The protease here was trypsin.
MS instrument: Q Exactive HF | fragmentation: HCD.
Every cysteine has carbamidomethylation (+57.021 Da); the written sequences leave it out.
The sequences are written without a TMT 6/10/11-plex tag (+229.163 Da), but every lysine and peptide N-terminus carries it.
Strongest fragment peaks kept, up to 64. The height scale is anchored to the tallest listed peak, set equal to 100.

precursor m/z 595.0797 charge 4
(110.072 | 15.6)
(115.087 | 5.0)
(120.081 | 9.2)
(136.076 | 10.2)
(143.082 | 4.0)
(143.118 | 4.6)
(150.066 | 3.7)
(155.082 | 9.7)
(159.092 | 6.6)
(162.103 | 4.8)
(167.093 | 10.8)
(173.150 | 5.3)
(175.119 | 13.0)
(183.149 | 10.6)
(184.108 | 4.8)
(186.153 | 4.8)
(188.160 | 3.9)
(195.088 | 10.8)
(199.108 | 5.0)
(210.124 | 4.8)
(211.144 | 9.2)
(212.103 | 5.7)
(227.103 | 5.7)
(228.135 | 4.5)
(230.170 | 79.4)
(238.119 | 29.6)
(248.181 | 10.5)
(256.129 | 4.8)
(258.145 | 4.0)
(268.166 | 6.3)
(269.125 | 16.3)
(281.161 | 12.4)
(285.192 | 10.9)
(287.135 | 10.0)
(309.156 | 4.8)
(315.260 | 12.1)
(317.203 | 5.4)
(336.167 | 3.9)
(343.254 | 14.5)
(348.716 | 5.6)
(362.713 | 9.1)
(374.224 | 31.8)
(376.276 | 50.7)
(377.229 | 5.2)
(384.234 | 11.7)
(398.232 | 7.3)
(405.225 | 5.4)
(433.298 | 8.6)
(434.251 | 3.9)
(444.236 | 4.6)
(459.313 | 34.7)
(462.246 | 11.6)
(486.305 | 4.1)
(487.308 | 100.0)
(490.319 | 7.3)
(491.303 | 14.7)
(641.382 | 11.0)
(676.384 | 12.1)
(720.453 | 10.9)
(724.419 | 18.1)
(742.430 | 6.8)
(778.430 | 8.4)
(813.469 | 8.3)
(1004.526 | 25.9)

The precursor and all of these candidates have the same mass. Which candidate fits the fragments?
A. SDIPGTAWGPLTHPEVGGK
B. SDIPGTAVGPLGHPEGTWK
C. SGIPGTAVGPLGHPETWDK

Answer: C (SGIPGTAVGPLGHPETWDK).

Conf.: 0.99
Peak labels:
imm. H	110.072
PG internal	155.082
imm. W	159.092
GH-CO internal	167.093
IP-CO internal	183.149
GH internal	195.088
PE-CO internal	199.108
IP internal	211.144
PE internal	227.103
AVG internal	228.135
whole tag	230.170
PGT-H2O internal	238.119
PGT internal	256.129
GIP internal	268.166
b1	317.203
b2	374.224
y1	376.276
PLGH internal	405.225
a3	459.313
b3	487.308
y2	491.303
b5	641.382
b6-H2O	724.419
b6	742.430
y4	778.430
b7	813.469
y6	1004.526